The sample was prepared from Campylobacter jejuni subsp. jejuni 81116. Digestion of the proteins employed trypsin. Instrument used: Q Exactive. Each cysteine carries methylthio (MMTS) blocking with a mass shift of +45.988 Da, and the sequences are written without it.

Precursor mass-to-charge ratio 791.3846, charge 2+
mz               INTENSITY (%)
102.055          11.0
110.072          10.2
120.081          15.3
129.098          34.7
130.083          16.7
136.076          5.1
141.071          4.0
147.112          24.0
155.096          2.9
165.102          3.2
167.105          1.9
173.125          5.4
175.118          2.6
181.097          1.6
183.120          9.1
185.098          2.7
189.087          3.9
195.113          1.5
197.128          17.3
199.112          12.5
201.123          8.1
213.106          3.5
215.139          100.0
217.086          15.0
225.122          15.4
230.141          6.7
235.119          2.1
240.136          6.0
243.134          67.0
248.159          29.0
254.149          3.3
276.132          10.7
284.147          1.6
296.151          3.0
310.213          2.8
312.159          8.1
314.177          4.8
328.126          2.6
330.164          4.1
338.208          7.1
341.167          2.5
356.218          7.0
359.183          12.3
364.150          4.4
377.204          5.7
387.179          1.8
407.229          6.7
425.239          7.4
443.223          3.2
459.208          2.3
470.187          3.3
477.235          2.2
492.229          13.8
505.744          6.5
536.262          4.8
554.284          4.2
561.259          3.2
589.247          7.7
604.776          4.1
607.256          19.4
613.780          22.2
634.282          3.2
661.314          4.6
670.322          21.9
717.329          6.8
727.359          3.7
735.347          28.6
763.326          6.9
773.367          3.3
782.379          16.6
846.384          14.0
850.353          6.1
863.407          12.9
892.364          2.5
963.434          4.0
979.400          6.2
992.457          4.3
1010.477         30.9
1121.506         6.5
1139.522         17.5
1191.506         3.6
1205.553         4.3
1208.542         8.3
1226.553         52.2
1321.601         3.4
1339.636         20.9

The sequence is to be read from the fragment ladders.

At charge 2+, a precursor m/z of 791.3846 gives a neutral mass of 1580.755 Da.

The y series is read from the C-terminus and starts from water plus a proton (19.018):
y1 147.112: +128.094 = K
y2 248.159: +101.047 = T
y3 377.204: +129.045 = E
y4 492.229: +115.025 = D
y5 607.256: +115.027 = D
y6 735.347: +128.091 = K
y7 863.407: +128.060 = Q
y8 1010.477: +147.070 = F
y9 1139.522: +129.045 = E
y10 1226.553: +87.031 = S
y11 1339.636: +113.083 = L/I
Last y ion to MH+: 242.13 = tentatively E + L/I, or K + N, order unknown

Reading from the N-terminal end, the b series starts at a proton (1.007):
b2 243.134: +242.127 = tentatively E + L/I, or K + N, order unknown
b3 356.218: +113.084 = L/I

Partial sequence: (242.127 Da)LSEFQKDDETK. Leu and Ile weigh the same, so both are written L.

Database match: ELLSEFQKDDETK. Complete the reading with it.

242.127: EL, 242.127 by calculation
Calculated mass 1580.757 Da; observed 1580.755 Da.

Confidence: 99%
Assignments: a1 102.06, immonium F 120.08, y1 147.11, internal LS 201.12, a2 215.14, b2-H2O 225.12, b2 243.13, y2 248.16, internal FQ 276.13, internal LSE 330.16, b3-H2O 338.21, b3 356.22, internal SEF 364.15, y3 377.20, b4-H2O 425.24, internal LSEF 477.24, y4 492.23, y8++ 505.74, b5-H2O 554.28, y9-H2O++ 561.26, y5-H2O 589.25, y10-H2O++ 604.78, y5 607.26, y10++ 613.78, y11-H2O++ 661.31, y11++ 670.32, y6 735.35, p-H2O++ 782.38, y7-NH3 846.38, y7 863.41, y8 1010.48, y9-H2O 1121.51, y9 1139.52, y10-H2O 1208.54, y10 1226.55, y11 1339.64